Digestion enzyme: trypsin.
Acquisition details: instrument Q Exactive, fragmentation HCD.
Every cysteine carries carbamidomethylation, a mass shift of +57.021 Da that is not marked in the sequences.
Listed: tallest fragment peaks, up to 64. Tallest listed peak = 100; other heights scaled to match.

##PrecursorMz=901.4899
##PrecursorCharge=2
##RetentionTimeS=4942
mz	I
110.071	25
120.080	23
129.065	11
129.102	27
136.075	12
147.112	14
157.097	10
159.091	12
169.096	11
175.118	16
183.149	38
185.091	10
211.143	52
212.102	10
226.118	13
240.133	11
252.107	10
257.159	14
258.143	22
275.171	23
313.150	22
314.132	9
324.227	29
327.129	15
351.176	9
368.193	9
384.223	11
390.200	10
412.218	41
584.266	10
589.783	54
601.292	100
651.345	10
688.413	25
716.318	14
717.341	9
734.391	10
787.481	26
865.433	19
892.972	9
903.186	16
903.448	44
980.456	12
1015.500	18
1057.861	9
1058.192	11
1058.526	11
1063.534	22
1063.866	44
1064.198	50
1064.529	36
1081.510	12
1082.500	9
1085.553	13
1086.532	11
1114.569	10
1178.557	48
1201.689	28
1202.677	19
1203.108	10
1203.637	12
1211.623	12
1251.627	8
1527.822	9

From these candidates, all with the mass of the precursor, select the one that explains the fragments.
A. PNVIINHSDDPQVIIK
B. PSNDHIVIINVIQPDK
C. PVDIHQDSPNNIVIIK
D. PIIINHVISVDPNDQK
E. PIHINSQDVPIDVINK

Candidate D.

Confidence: confident
Ions assigned: H immonium at 110.071; y1-H2O at 129.102; y1 at 147.112; a2 at 183.149; b2 at 211.143; y2-H2O at 257.159; y2-NH3 at 258.143; y2 at 275.171; b3 at 324.227; internal DPN at 327.129; internal NHV at 351.176; y3 at 390.200; y5-NH3 at 584.266; y5 at 601.292; b6 at 688.413; y6 at 716.318; b7 at 787.481; precursor-NH3++ at 892.972; y9 at 1015.500; y10 at 1114.569; b11 at 1201.689; y11 at 1251.627; b14 at 1527.822